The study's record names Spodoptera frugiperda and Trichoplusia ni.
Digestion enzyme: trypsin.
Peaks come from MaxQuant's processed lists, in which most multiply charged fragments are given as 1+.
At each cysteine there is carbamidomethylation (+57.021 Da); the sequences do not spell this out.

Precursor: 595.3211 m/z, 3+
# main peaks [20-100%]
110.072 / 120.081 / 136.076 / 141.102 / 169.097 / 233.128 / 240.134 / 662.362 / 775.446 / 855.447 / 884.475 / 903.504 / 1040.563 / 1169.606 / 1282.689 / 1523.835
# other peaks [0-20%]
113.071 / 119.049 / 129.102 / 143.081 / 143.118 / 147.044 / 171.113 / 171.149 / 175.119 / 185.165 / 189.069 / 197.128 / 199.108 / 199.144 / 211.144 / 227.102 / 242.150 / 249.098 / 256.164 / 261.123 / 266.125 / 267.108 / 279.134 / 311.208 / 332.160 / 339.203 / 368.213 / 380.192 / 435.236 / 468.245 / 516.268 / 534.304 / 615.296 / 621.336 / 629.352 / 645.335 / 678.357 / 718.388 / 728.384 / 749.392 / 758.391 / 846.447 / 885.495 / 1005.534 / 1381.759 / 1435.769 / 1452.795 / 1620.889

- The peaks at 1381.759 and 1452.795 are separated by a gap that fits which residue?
  The match is alanine (A): gap 71.036, residue mass 71.037.

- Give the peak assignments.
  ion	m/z
H immonium	110.07
Y immonium	136.08
int(PA-CO)	141.10
int(AA)	143.08
int(AV-CO)	143.12
int(PA)	169.10
int(AV)	171.11
a2	233.13
int(PAA)	240.13
int(QI)	242.15
int(EH-H2O)	249.10
b2	261.12
int(HQ)	266.13
int(EH)	267.11
y2	279.13
b3	332.16
int(PAAV)	339.20
int(LEH)	380.19
y3	435.24
y4	534.30
y5-NH3	645.34
y5	662.36
y12-NH3++	718.39
y6	775.45
y7	903.50
y8	1040.56
y9	1169.61
y10	1282.69
y11	1381.76
y12-NH3	1435.77
y12	1452.80
y13	1523.84
y14	1620.89

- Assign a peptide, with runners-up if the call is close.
  #1 YPAAVLEHQIQVRPY: very strong

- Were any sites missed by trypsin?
  Zero missed sites.

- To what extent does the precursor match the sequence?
  Calculated m/z: 595.3212; error: -0.1 ppm.

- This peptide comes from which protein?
  DNA replication licensing factor MCM4 (LOC118266401, A0A9R0DQ08, Spodoptera frugiperda), residues 247 to 261; it is shared, with other genes numbering 1.

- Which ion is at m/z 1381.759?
  The ion observed at m/z 1381.759 is y11. It represents the last 11 residues (VLEHQIQVRPY), charge 1+.